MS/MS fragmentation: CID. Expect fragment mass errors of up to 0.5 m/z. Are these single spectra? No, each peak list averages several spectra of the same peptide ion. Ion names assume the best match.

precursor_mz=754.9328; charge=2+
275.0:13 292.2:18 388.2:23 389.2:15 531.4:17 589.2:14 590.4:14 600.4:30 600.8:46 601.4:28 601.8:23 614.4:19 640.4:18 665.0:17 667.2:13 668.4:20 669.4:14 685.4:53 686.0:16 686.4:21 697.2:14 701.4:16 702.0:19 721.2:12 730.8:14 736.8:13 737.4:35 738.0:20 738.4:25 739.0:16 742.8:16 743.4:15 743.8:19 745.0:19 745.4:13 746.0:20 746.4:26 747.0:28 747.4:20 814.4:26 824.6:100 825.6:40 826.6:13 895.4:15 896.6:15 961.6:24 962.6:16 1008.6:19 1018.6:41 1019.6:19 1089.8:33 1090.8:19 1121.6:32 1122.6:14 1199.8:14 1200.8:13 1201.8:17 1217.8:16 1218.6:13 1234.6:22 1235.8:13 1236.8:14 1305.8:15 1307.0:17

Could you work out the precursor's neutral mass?
Subtract 1.00728 from the m/z and multiply the result by 2: 1507.851 Da.

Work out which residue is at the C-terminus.
Lysine [K].

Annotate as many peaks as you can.
388.2 -> y4, 614.4 -> y6 +LI, 824.6 -> y8 +PL, 961.6 -> y9 +H, 1018.6 -> y10 +G, 1089.8 -> y11 +A, 1217.8 -> y12 +Q, 292.2 -> b2 +YQ, 685.4 -> b6, 895.4 -> b8 +PL, 1008.6 -> b9 +L, 1121.6 -> b10 +I, 1234.6 -> b11 +L, 1305.8 -> b12 +A, 667.2 -> b6-H2O, 746.0 -> p-H2O++, 825.6 -> y8 13C, 962.6 -> y9 13C, 1019.6 -> y10 13C, 1090.8 -> y11 13C, 1122.6 -> b10 13C

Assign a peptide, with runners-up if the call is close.
YQQAGHPLLILAGK
ID confidence: very strong
Could also be: none in contention

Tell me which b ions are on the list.
b2, b6, b8, b9, b10, b11 and b12.

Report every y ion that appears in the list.
y4, y6, y8, y9, y10, y11 and y12.

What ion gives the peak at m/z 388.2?
The identity of the m/z 388.2 peak is y4: the last 4 residues (LAGK), charge 1+.

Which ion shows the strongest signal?
Peak at m/z 824.6, assigned y8: the last 8 residues (PLLILAGK), charge 1+.